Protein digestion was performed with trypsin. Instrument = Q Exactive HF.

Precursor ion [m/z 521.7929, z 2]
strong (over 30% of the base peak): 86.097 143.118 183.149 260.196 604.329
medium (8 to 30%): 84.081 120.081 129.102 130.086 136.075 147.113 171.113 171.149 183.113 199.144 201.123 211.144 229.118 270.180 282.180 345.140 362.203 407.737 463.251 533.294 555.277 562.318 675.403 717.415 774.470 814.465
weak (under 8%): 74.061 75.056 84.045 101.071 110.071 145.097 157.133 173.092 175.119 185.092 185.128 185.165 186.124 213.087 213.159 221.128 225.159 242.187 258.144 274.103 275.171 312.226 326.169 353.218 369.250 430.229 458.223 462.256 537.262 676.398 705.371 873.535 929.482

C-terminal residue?
K = lysine.

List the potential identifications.
IDPLAASDIK
How sure: confident

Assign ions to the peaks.
L/I immonium: 86.097
y6: 604.329
y2: 260.196
y1: 147.113
y1-H2O: 129.102
a2: 201.123
y7: 717.415
y8: 814.465
int(PLAASD): 555.277
b2: 229.118
K-NH3 immonium: 84.081
int(PLA): 282.180
y5: 533.294
y1-NH3: 130.086
int(AASD): 345.140
y8++: 407.737
y4: 462.256
b3: 326.169
int(PLAA): 353.218
y2-H2O: 242.187
y5-H2O++: 258.144
int(ASD): 274.103
y9: 929.482
Probably co-isolated: GIVVLVTSQK (2+), giving b2 171.113, b3 270.180, y2 275.171, y3 362.203, b4 369.250, y4 463.251, y5 562.318, y6 675.403, y7 774.470, y8 873.535